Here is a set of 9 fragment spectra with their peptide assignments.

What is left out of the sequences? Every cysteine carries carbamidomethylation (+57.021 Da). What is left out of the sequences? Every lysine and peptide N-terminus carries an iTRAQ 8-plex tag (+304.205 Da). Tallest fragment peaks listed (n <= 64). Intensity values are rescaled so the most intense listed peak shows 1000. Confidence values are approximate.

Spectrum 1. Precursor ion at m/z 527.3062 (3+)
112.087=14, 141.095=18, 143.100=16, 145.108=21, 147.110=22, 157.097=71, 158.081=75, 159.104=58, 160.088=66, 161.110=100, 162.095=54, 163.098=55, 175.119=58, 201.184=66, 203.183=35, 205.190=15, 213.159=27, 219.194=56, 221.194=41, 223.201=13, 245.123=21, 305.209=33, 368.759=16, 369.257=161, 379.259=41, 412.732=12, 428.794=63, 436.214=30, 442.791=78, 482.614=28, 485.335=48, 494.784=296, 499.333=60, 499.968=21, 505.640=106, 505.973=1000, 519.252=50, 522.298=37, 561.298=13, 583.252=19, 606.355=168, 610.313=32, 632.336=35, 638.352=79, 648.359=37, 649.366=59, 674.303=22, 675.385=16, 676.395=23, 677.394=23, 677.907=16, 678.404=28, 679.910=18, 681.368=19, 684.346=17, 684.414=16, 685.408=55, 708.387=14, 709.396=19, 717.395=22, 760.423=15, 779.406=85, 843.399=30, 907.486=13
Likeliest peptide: KFLM(+15.99)SSSR [strong]
PTMs: oxidation on M4; Matched intensity: 43%; Protein: Carboxypeptidase (PHATRDRAFT_22901, B7G947)
Peak labels:
112.087=14 "immonium R-NH3", 141.095=18 "none", 143.100=16 "none", 145.108=21 "none", 147.110=22 "none", 157.097=71 "none", 158.081=75 "none", 159.104=58 "none", 160.088=66 "none", 161.110=100 "none", 162.095=54 "none", 163.098=55 "none", 175.119=58 "y_1", 201.184=66 "none", 203.183=35 "none", 205.190=15 "none", 213.159=27 "none", 219.194=56 "none", 221.194=41 "none", 223.201=13 "none", 245.123=21 "y_2-NH3", 305.209=33 "cleaved tag", 368.759=16 "none", 369.257=161 "b_1++", 379.259=41 "none", 412.732=12 "none", 428.794=63 "none", 436.214=30 "y_4", 442.791=78 "b_2++", 482.614=28 "none", 485.335=48 "none", 494.784=296 "none", 499.333=60 "b_3++", 499.968=21 "none", 505.640=106 "none", 505.973=1000 "precursor-CH4SO+++", 519.252=50 "y_5-CH4SO", 522.298=37 "none", 561.298=13 "none", 583.252=19 "y_5", 606.355=168 "none", 610.313=32 "none", 632.336=35 "y_6-CH4SO", 638.352=79 "none", 648.359=37 "none", 649.366=59 "none", 674.303=22 "none", 675.385=16 "none", 676.395=23 "none", 677.394=23 "none", 677.907=16 "none", 678.404=28 "none", 679.910=18 "none", 681.368=19 "none", 684.346=17 "none", 684.414=16 "none", 685.408=55 "none", 708.387=14 "none", 709.396=19 "none", 717.395=22 "none", 760.423=15 "none", 779.406=85 "y_7-CH4SO", 843.399=30 "y_7", 907.486=13 "none"

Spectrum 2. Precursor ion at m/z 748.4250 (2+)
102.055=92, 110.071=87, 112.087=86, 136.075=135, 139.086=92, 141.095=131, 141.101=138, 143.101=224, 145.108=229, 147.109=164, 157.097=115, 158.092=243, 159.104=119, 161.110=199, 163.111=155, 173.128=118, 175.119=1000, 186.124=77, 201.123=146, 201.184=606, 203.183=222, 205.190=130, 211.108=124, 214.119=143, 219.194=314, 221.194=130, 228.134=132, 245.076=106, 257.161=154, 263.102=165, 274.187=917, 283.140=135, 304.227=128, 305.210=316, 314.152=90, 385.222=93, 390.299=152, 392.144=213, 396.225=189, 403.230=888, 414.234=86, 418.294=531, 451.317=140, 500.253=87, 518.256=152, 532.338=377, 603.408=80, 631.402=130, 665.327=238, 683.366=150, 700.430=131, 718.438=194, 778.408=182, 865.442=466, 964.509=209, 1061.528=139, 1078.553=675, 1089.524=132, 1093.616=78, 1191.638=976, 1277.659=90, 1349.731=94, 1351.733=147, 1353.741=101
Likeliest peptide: INVSIFDEVR [very strong]
PTMs: only the fixed ones; Matched intensity: 59%; Protein: C2 domain-containing protein (PHATRDRAFT_8678, B7FQ42)
Peak labels:
102.055=92 "immonium E", 110.071=87 "none", 112.087=86 "immonium R-NH3", 136.075=135 "none", 139.086=92 "none", 141.095=131 "none", 141.101=138 "none", 143.101=224 "none", 145.108=229 "none", 147.109=164 "none", 157.097=115 "none", 158.092=243 "y_1-NH3", 159.104=119 "none", 161.110=199 "none", 163.111=155 "none", 173.128=118 "int SI-CO", 175.119=1000 "y_1", 186.124=77 "int NV-CO", 201.123=146 "int SI", 201.184=606 "none", 203.183=222 "none", 205.190=130 "none", 211.108=124 "none", 214.119=143 "int NV", 219.194=314 "none", 221.194=130 "none", 228.134=132 "none", 245.076=106 "int DE", 257.161=154 "y_2-NH3", 263.102=165 "int FD", 274.187=917 "y_2", 283.140=135 "none", 304.227=128 "none", 305.210=316 "cleaved tag", 314.152=90 "none", 385.222=93 "y_3-H2O", 390.299=152 "a_1", 392.144=213 "int FDE", 396.225=189 "none", 403.230=888 "y_3", 414.234=86 "int NVSI", 418.294=531 "b_1", 451.317=140 "none", 500.253=87 "none", 518.256=152 "y_4", 532.338=377 "b_2", 603.408=80 "a_3", 631.402=130 "b_3", 665.327=238 "y_5", 683.366=150 "none", 700.430=131 "b_4-H2O", 718.438=194 "b_4", 778.408=182 "y_6", 865.442=466 "y_7", 964.509=209 "y_8", 1061.528=139 "y_9-NH3", 1078.553=675 "y_9", 1089.524=132 "none", 1093.616=78 "b_7", 1191.638=976 "none", 1277.659=90 "none", 1349.731=94 "none", 1351.733=147 "none", 1353.741=101 "none"

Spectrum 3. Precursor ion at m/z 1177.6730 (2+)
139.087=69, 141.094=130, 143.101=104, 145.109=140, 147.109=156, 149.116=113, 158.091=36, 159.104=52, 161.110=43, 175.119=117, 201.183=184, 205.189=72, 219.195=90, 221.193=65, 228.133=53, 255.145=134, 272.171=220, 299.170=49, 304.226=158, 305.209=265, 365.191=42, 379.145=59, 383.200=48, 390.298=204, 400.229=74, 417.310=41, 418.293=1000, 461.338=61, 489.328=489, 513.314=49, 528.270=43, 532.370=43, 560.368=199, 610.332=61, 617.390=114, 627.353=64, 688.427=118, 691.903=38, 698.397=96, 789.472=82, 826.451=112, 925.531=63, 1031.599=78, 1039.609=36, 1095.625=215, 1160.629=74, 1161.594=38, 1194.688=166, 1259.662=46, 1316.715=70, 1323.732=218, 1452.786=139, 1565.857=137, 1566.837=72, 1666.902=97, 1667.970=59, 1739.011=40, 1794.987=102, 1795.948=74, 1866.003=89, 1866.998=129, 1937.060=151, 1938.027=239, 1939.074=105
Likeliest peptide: IAAGATLEEVGLVQANIQPR [very strong]
PTMs: only the fixed ones; Matched intensity: 70%; Protein: pyruvate carboxylase (PYC2, B7GA98)
Peak labels:
139.087=69 "none", 141.094=130 "none", 143.101=104 "none", 145.109=140 "none", 147.109=156 "none", 149.116=113 "none", 158.091=36 "y_1-NH3", 159.104=52 "none", 161.110=43 "none", 175.119=117 "y_1", 201.183=184 "none", 205.189=72 "none", 219.195=90 "none", 221.193=65 "none", 228.133=53 "int VQ", 255.145=134 "y_2-NH3", 272.171=220 "y_2", 299.170=49 "int VQA", 304.226=158 "none", 305.209=265 "cleaved tag", 365.191=42 "none", 379.145=59 "none", 383.200=48 "y_3-NH3", 390.298=204 "a_1", 400.229=74 "y_3", 417.310=41 "none", 418.293=1000 "b_1", 461.338=61 "a_2", 489.328=489 "b_2", 513.314=49 "y_4", 528.270=43 "none", 532.370=43 "a_3", 560.368=199 "b_3", 610.332=61 "y_5-NH3", 617.390=114 "b_4", 627.353=64 "y_5", 688.427=118 "b_5", 691.903=38 "none", 698.397=96 "y_6", 789.472=82 "b_6", 826.451=112 "y_7", 925.531=63 "y_8", 1031.599=78 "b_8", 1039.609=36 "none", 1095.625=215 "y_10", 1160.629=74 "b_9", 1161.594=38 "none", 1194.688=166 "y_11", 1259.662=46 "none", 1316.715=70 "b_11", 1323.732=218 "y_12", 1452.786=139 "y_13", 1565.857=137 "y_14", 1566.837=72 "none", 1666.902=97 "y_15", 1667.970=59 "none", 1739.011=40 "none", 1794.987=102 "y_17", 1795.948=74 "none", 1866.003=89 "y_18", 1866.998=129 "y_18 isotope", 1937.060=151 "y_19", 1938.027=239 "none", 1939.074=105 "none"

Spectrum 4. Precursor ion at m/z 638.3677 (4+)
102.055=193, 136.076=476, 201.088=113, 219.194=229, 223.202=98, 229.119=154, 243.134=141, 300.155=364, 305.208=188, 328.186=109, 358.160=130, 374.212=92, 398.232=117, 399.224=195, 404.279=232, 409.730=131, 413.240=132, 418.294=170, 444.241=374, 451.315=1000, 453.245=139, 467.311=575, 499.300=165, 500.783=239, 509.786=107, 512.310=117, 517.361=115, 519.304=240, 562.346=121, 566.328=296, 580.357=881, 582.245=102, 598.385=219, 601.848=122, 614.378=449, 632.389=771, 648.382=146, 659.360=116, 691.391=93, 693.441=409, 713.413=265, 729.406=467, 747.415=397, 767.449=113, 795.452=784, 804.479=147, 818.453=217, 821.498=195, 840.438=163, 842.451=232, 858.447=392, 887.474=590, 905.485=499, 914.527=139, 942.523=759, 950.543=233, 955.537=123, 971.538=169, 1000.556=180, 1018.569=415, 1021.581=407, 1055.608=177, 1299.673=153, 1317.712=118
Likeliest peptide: VDLDASLLADLVAEQLEK [very strong]
PTMs: only the fixed ones; Matched intensity: 54%; Protein: Small ribosomal subunit protein uS3c (rps3, A0T0I5)
Peak labels:
102.055=193 "immonium E", 136.076=476 "none", 201.088=113 "int AE", 219.194=229 "none", 223.202=98 "none", 229.119=154 "int DL", 243.134=141 "int LE", 300.155=364 "int LDA", 305.208=188 "none", 328.186=109 "int DLV", 358.160=130 "none", 374.212=92 "none", 398.232=117 "none", 399.224=195 "int ADLV", 404.279=232 "b_1", 409.730=131 "none", 413.240=132 "int LLAD", 418.294=170 "none", 444.241=374 "none", 451.315=1000 "y_1", 453.245=139 "none", 467.311=575 "none", 499.300=165 "none", 500.783=239 "none", 509.786=107 "none", 512.310=117 "none", 517.361=115 "none", 519.304=240 "b_2", 562.346=121 "y_2-H2O", 566.328=296 "none", 580.357=881 "y_2", 582.245=102 "none", 598.385=219 "none", 601.848=122 "none", 614.378=449 "b_3-H2O", 632.389=771 "b_3", 648.382=146 "none", 659.360=116 "none", 691.391=93 "none", 693.441=409 "y_3", 713.413=265 "none", 729.406=467 "b_4-H2O", 747.415=397 "b_4", 767.449=113 "none", 795.452=784 "none", 804.479=147 "y_4-NH3", 818.453=217 "b_5", 821.498=195 "y_4", 840.438=163 "none", 842.451=232 "none", 858.447=392 "none", 887.474=590 "b_6-H2O", 905.485=499 "b_6", 914.527=139 "none", 942.523=759 "none", 950.543=233 "y_5", 955.537=123 "none", 971.538=169 "none", 1000.556=180 "b_7-H2O", 1018.569=415 "b_7", 1021.581=407 "y_6", 1055.608=177 "none", 1299.673=153 "none", 1317.712=118 "b_10"

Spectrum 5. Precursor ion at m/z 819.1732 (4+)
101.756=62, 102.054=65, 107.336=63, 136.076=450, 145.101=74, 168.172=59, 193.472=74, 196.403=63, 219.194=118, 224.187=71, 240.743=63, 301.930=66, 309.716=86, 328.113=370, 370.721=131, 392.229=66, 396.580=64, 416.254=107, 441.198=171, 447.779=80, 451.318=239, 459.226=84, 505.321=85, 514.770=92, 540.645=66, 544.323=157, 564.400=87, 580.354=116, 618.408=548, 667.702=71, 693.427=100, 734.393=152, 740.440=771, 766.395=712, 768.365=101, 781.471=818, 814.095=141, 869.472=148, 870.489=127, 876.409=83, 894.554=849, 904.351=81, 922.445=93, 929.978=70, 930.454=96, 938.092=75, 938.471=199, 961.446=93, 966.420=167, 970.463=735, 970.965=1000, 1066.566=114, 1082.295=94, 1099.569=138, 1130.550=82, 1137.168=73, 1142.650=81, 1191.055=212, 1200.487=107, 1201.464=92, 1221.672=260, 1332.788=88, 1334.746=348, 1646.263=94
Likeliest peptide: SILYLPDDLPPTYSYTNM(+15.99)EPVQGALR [strong]
PTMs: oxidation on M18; Matched intensity: 59%; Protein: Heat shock protein 90 (PTTT1_LOCUS36965, A0A8J9SS28)
Peak labels:
101.756=62 "none", 102.054=65 "immonium E", 107.336=63 "none", 136.076=450 "immonium Y", 145.101=74 "none", 168.172=59 "none", 193.472=74 "none", 196.403=63 "none", 219.194=118 "none", 224.187=71 "none", 240.743=63 "none", 301.930=66 "none", 309.716=86 "none", 328.113=370 "int PDD", 370.721=131 "y_7++", 392.229=66 "none", 396.580=64 "none", 416.254=107 "y_4", 441.198=171 "int LPDD", 447.779=80 "none", 451.318=239 "none", 459.226=84 "none", 505.321=85 "b_2", 514.770=92 "none", 540.645=66 "none", 544.323=157 "y_5", 564.400=87 "none", 580.354=116 "none", 618.408=548 "b_3", 667.702=71 "none", 693.427=100 "none", 734.393=152 "none", 740.440=771 "y_7", 766.395=712 "none", 768.365=101 "none", 781.471=818 "b_4", 814.095=141 "none", 869.472=148 "y_8", 870.489=127 "none", 876.409=83 "none", 894.554=849 "b_5", 904.351=81 "none", 922.445=93 "none", 929.978=70 "none", 930.454=96 "none", 938.092=75 "none", 938.471=199 "none", 961.446=93 "y_17-H2O++", 966.420=167 "none", 970.463=735 "y_17++", 970.965=1000 "y_17++ isotope", 1066.566=114 "none", 1082.295=94 "none", 1099.569=138 "none", 1130.550=82 "y_10", 1137.168=73 "none", 1142.650=81 "none", 1191.055=212 "none", 1200.487=107 "none", 1201.464=92 "none", 1221.672=260 "b_8", 1332.788=88 "none", 1334.746=348 "b_9", 1646.263=94 "none"

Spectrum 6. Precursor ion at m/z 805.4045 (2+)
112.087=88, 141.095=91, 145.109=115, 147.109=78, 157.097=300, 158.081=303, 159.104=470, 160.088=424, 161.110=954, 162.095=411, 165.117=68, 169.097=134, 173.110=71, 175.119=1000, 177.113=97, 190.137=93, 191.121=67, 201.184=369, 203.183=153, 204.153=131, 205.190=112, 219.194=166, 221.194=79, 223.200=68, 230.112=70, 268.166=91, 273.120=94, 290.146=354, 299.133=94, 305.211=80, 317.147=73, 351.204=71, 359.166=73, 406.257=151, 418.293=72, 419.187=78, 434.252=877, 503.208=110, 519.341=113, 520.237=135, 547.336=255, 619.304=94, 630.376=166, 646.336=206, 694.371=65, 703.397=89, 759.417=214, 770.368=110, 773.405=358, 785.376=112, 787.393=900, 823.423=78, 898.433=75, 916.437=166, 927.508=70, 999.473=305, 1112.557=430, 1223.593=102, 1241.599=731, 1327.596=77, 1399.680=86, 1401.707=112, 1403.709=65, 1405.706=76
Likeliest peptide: ELM(+15.99)EPAVTEDR [very strong]
PTMs: oxidation on M3; Matched intensity: 48%; Protein: Uncharacterized protein (PTTT1_LOCUS52954, A0A8J9TG67)
Peak labels:
112.087=88 "immonium R-NH3", 141.095=91 "none", 145.109=115 "none", 147.109=78 "none", 157.097=300 "none", 158.081=303 "none", 159.104=470 "none", 160.088=424 "none", 161.110=954 "none", 162.095=411 "none", 165.117=68 "none", 169.097=134 "none", 173.110=71 "none", 175.119=1000 "y_1", 177.113=97 "none", 190.137=93 "none", 191.121=67 "none", 201.184=369 "none", 203.183=153 "none", 204.153=131 "none", 205.190=112 "none", 219.194=166 "none", 221.194=79 "none", 223.200=68 "none", 230.112=70 "none", 268.166=91 "int PAV", 273.120=94 "y_2-NH3", 290.146=354 "y_2", 299.133=94 "none", 305.211=80 "cleaved tag", 317.147=73 "none", 351.204=71 "none", 359.166=73 "none", 406.257=151 "a_1", 418.293=72 "none", 419.187=78 "y_3", 434.252=877 "b_1", 503.208=110 "y_4-NH3", 519.341=113 "a_2", 520.237=135 "y_4", 547.336=255 "b_2", 619.304=94 "y_5", 630.376=166 "b_3-CH4SO", 646.336=206 "none", 694.371=65 "b_3", 703.397=89 "none", 759.417=214 "b_4-CH4SO", 770.368=110 "y_7-NH3", 773.405=358 "precursor-CH4SO++", 785.376=112 "none", 787.393=900 "y_7", 823.423=78 "b_4", 898.433=75 "y_8-H2O", 916.437=166 "y_8", 927.508=70 "b_6-CH4SO", 999.473=305 "y_9-CH4SO", 1112.557=430 "y_10-CH4SO", 1223.593=102 "none", 1241.599=731 "none", 1327.596=77 "none", 1399.680=86 "none", 1401.707=112 "none", 1403.709=65 "none", 1405.706=76 "none"

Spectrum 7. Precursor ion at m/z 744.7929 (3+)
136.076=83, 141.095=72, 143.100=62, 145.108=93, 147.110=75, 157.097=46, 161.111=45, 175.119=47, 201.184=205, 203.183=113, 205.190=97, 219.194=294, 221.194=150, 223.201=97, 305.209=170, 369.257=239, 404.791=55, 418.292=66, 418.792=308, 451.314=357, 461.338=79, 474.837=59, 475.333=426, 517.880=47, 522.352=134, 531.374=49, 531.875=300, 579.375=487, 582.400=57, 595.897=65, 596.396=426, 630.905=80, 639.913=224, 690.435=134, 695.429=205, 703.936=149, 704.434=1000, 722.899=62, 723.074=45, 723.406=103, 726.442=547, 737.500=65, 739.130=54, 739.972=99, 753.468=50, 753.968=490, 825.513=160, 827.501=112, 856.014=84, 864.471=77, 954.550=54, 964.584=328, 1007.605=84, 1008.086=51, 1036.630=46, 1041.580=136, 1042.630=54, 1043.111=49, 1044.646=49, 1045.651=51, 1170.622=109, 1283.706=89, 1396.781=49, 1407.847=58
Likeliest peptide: KVLLESEVFGAK [very strong]
PTMs: only the fixed ones; Matched intensity: 65%; Protein: ATP synthase subunit b, chloroplastic (atpF, A0T0E9)
Peak labels:
136.076=83 "none", 141.095=72 "none", 143.100=62 "none", 145.108=93 "none", 147.110=75 "none", 157.097=46 "none", 161.111=45 "none", 175.119=47 "none", 201.184=205 "none", 203.183=113 "none", 205.190=97 "none", 219.194=294 "none", 221.194=150 "none", 223.201=97 "none", 305.209=170 "cleaved tag", 369.257=239 "b_1++", 404.791=55 "none", 418.292=66 "none", 418.792=308 "b_2++", 451.314=357 "y_1", 461.338=79 "none", 474.837=59 "none", 475.333=426 "b_3++", 517.880=47 "none", 522.352=134 "y_2", 531.374=49 "none", 531.875=300 "b_4++", 579.375=487 "y_3", 582.400=57 "none", 595.897=65 "none", 596.396=426 "b_5++", 630.905=80 "b_6-H2O++", 639.913=224 "b_6++", 690.435=134 "none", 695.429=205 "b_7-H2O++", 703.936=149 "none", 704.434=1000 "b_7++", 722.899=62 "none", 723.074=45 "none", 723.406=103 "none", 726.442=547 "y_4", 737.500=65 "b_1", 739.130=54 "none", 739.972=99 "none", 753.468=50 "none", 753.968=490 "b_8++", 825.513=160 "y_5", 827.501=112 "b_9++", 856.014=84 "b_10++", 864.471=77 "none", 954.550=54 "y_6", 964.584=328 "none", 1007.605=84 "none", 1008.086=51 "none", 1036.630=46 "none", 1041.580=136 "y_7", 1042.630=54 "none", 1043.111=49 "none", 1044.646=49 "none", 1045.651=51 "none", 1170.622=109 "y_8", 1283.706=89 "y_9", 1396.781=49 "y_10", 1407.847=58 "b_7"

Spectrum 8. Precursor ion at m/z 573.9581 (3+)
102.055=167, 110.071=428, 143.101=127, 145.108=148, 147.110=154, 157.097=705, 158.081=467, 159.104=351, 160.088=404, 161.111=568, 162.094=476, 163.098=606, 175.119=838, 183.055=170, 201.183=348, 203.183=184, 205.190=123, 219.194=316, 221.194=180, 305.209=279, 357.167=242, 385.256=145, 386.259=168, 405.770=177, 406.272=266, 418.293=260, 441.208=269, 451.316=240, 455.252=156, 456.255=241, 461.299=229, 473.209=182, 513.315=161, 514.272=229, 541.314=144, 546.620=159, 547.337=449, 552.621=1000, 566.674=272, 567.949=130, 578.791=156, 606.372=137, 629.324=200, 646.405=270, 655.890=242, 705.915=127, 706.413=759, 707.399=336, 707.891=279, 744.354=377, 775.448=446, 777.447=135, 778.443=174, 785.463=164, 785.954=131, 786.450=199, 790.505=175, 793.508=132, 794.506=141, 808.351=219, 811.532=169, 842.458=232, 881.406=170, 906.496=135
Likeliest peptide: LEVEHDEM(+15.99)LER [very strong]
PTMs: oxidation on M8; Matched intensity: 34%; Protein: Uncharacterized protein (PTTT1_LOCUS32053, A0A8J9T951)
Peak labels:
102.055=167 "immonium E", 110.071=428 "immonium H", 143.101=127 "none", 145.108=148 "none", 147.110=154 "none", 157.097=705 "none", 158.081=467 "none", 159.104=351 "none", 160.088=404 "none", 161.111=568 "none", 162.094=476 "none", 163.098=606 "none", 175.119=838 "y_1", 183.055=170 "none", 201.183=348 "none", 203.183=184 "none", 205.190=123 "none", 219.194=316 "none", 221.194=180 "none", 305.209=279 "cleaved tag", 357.167=242 "none", 385.256=145 "none", 386.259=168 "none", 405.770=177 "none", 406.272=266 "none", 418.293=260 "b_1", 441.208=269 "y_7-CH4SO++", 451.316=240 "none", 455.252=156 "none", 456.255=241 "none", 461.299=229 "none", 473.209=182 "y_7++", 513.315=161 "none", 514.272=229 "b_6++", 541.314=144 "none", 546.620=159 "none", 547.337=449 "b_2", 552.621=1000 "precursor-CH4SO+++", 566.674=272 "none", 567.949=130 "precursor-H2O+++", 578.791=156 "b_7++", 606.372=137 "none", 629.324=200 "y_5-CH4SO", 646.405=270 "b_3", 655.890=242 "none", 705.915=127 "none", 706.413=759 "none", 707.399=336 "none", 707.891=279 "none", 744.354=377 "y_6-CH4SO", 775.448=446 "b_4", 777.447=135 "none", 778.443=174 "none", 785.463=164 "none", 785.954=131 "none", 786.450=199 "none", 790.505=175 "none", 793.508=132 "none", 794.506=141 "none", 808.351=219 "y_6", 811.532=169 "none", 842.458=232 "none", 881.406=170 "y_7-CH4SO", 906.496=135 "none"

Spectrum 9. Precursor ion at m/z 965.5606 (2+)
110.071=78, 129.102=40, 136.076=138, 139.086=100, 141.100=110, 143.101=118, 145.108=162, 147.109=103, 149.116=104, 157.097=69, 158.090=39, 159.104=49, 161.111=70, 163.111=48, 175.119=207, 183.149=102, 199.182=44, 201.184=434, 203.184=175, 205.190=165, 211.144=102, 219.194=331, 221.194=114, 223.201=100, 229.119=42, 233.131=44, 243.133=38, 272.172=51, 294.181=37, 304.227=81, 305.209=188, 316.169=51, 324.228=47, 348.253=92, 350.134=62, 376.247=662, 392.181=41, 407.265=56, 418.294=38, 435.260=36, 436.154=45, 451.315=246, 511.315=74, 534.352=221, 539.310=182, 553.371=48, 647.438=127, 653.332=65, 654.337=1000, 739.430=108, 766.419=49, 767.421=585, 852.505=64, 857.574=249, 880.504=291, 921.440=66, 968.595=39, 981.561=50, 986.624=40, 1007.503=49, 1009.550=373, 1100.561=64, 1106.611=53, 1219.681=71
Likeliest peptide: AYDLIEPIIM(+15.99)K [very strong]
PTMs: oxidation on M10; Matched intensity: 58%; Protein: phosphogluconate dehydrogenase (NADP(+)-dependent, decarboxylating) (PTTT1_LOCUS53780, A0A8J9T7Q1)
Peak labels:
110.071=78 "none", 129.102=40 "none", 136.076=138 "immonium Y", 139.086=100 "none", 141.100=110 "none", 143.101=118 "none", 145.108=162 "none", 147.109=103 "none", 149.116=104 "none", 157.097=69 "none", 158.090=39 "none", 159.104=49 "none", 161.111=70 "none", 163.111=48 "none", 175.119=207 "none", 183.149=102 "int PI-CO", 199.182=44 "none", 201.184=434 "none", 203.184=175 "none", 205.190=165 "none", 211.144=102 "int PI", 219.194=331 "none", 221.194=114 "none", 223.201=100 "none", 229.119=42 "int DL", 233.131=44 "none", 243.133=38 "int IE", 272.172=51 "none", 294.181=37 "none", 304.227=81 "none", 305.209=188 "cleaved tag", 316.169=51 "none", 324.228=47 "int PII", 348.253=92 "a_1", 350.134=62 "none", 376.247=662 "b_1", 392.181=41 "int YDL", 407.265=56 "none", 418.294=38 "none", 435.260=36 "none", 436.154=45 "none", 451.315=246 "y_1", 511.315=74 "a_2", 534.352=221 "y_2-CH4SO", 539.310=182 "b_2", 553.371=48 "none", 647.438=127 "y_3-CH4SO", 653.332=65 "none", 654.337=1000 "b_3", 739.430=108 "a_4", 766.419=49 "none", 767.421=585 "b_4", 852.505=64 "a_5", 857.574=249 "y_5-CH4SO", 880.504=291 "b_5", 921.440=66 "none", 968.595=39 "none", 981.561=50 "none", 986.624=40 "none", 1007.503=49 "none", 1009.550=373 "b_6", 1100.561=64 "none", 1106.611=53 "none", 1219.681=71 "b_8"

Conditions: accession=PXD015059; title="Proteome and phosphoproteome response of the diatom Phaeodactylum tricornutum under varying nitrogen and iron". Origin (species): Phaeodactylum tricornutum. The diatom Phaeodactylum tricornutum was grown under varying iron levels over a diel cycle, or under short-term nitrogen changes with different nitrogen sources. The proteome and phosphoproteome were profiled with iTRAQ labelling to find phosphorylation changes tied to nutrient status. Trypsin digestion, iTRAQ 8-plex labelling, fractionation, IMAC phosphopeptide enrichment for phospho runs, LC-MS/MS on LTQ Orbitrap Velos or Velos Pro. Digested with trypsin. Run on LTQ Orbitrap Velos.